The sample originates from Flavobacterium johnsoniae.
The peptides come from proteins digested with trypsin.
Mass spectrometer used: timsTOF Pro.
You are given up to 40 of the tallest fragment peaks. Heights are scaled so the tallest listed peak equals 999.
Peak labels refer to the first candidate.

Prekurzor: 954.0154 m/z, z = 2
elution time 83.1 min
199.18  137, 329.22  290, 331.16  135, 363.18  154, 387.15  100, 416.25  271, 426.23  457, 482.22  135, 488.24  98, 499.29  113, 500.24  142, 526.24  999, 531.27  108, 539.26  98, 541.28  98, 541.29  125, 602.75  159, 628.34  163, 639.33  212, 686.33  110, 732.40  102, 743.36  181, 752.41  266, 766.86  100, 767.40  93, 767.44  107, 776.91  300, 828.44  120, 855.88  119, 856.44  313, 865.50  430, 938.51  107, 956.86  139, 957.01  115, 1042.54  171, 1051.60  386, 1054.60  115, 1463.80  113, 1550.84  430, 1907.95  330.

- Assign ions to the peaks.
  363.18: y3 +MGR | 526.24: y4 +Y | 639.33: y5 +I | 752.41: y6 +L | 865.50: y7 +L | 1051.60: y9 +SV | 1463.80: y13 | 732.40: y13^2 | 1550.84: y14 +S | 541.29: b6 | 628.34: b7 +S | 743.36: b8 +D | 856.44: b9 +I | 1042.54: b11 +SV | 767.40: y14-17^2 | 426.23: b5-18 | 828.44: a9 | 331.16: int SGVS | 387.15: int SPSD | 500.24: int PSDIS

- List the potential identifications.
  ISGVSPSDISVLLIYMGR
Confidence: very strong, 99%
Next best: none

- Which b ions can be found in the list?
  b6, b7, b8, b9 and b11.

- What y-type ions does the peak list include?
  y3, y4, y5, y6, y7, y9, y13 and y14.

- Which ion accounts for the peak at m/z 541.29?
  You are looking at b6 at m/z 541.29, which corresponds to the first 6 residues (ISGVSP), charge 1+.

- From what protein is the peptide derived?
  tRNA uridine 5-carboxymethylaminomethyl modification enzyme MnmG (mnmG, A5FL86), residues 606 to 623.